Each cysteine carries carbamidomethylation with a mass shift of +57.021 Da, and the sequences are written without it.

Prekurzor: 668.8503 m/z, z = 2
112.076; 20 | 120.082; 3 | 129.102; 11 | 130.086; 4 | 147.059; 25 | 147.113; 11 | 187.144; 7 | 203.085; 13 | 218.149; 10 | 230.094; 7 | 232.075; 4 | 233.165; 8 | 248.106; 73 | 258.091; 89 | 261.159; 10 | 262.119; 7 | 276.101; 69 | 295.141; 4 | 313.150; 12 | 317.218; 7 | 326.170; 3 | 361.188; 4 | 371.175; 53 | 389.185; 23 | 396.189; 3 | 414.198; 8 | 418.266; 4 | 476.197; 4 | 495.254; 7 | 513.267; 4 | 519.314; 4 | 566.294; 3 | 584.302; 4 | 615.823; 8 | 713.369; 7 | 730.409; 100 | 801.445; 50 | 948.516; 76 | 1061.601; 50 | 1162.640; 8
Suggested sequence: [Carbamyl]-MTIFAPNTTVAK, probable
Mods: carbamylation on the N-terminus; Chemical formula: C59H97N15O18S; Share of listed intensity explained: 88%; Cleavages seen: 10 of 11; Neutral mass: 1335.686 Da; Order taken from the database: P6-N7
Identified fragments:
120.082,imm(F)
129.102,y1-H2O
130.086,y1-NH3
147.059,a1
147.113,y1
218.149,y2
233.165,int. IF-CO
248.106,a2
258.091,b2-H2O
261.159,int. IF
276.101,b2
295.141,int. PNT-H2O
313.150,int. PNT
317.218,y3
361.188,a3
371.175,b3-H2O
389.185,b3
414.198,int. PNTT
418.266,y4
513.267,int. PNTTV
519.314,y5
584.302,int. PNTTVA
730.409,y7
801.445,y8
948.516,y9
1061.601,y10
1162.640,y11

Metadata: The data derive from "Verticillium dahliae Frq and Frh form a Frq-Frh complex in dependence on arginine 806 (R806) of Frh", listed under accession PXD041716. Origin (species): Verticillium dahliae JR2. Sample conditions: strain: JR2; material: mycelium; medium: simulated xylem medium; time: 2 days; extract: GFP pull-down eluate. Proteins were subjected to digestion with trypsin. Acquisition was done on Q Exactive HF. The peak lists were processed by MaxQuant, which moves fragments of known charge to their 1+ m/z.